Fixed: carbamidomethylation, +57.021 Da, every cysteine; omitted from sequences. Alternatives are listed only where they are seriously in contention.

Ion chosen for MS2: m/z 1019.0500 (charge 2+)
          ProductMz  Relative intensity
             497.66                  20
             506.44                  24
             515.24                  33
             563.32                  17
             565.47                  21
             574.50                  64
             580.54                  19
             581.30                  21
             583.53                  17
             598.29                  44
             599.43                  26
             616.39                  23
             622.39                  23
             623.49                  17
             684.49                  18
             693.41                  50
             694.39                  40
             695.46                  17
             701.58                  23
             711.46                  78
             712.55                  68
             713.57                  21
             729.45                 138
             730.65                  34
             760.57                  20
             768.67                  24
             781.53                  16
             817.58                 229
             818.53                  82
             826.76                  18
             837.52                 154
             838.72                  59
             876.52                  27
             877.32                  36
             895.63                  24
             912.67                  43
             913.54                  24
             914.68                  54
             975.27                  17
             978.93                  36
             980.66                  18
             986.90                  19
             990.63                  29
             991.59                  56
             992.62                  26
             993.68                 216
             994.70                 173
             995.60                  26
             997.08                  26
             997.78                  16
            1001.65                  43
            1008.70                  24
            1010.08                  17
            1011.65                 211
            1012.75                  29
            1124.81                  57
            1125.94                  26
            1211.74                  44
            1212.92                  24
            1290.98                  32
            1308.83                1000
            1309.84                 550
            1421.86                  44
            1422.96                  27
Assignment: TLASENIPSLPPGGELASKR (high)
Chemical formula: C88H149N25O30
Monoisotopic mass: 2036.0902 Da
Precursor mass error: -2.3 ppm
Matched intensity: 73%
Bond coverage: 11 of 19
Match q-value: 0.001
Protein's organism: Mus musculus
Neutral mass: 2036.085 Da
Stretches of unproven order: T1-A3, S4-E5, G14-E15, L16-R20
Peak identities: 506.44 y10²⁺, 574.50 y5, 598.29 b6-H2O, 616.39 b6, 729.45 b7, 730.65 b7+i, 760.57 y7, 768.67 y15²⁺, 817.58 y8, 818.53 y8+i, 876.52 y17²⁺, 895.63 b9-H2O, 913.54 b9, 914.68 y9, 993.68 y10-H2O, 994.70 y10-H2O+i, 1008.70 b10-H2O, 1011.65 y10, 1012.75 y10+i, 1124.81 y11, 1125.94 y11+i, 1211.74 y12, 1212.92 y12+i, 1308.83 y13, 1309.84 y13+i, 1421.86 y14, 1422.96 y14+i

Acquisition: Source organism: Mus musculus. Experimental condition: strain: Neuro2A; material: cells; extract: anti-FLAG immunoprecipitate, SDS-PAGE. Protease for the digest: trypsin. Instrument for these spectra: LTQ Orbitrap. MS2 resolution: low (0.5 m/z tolerance).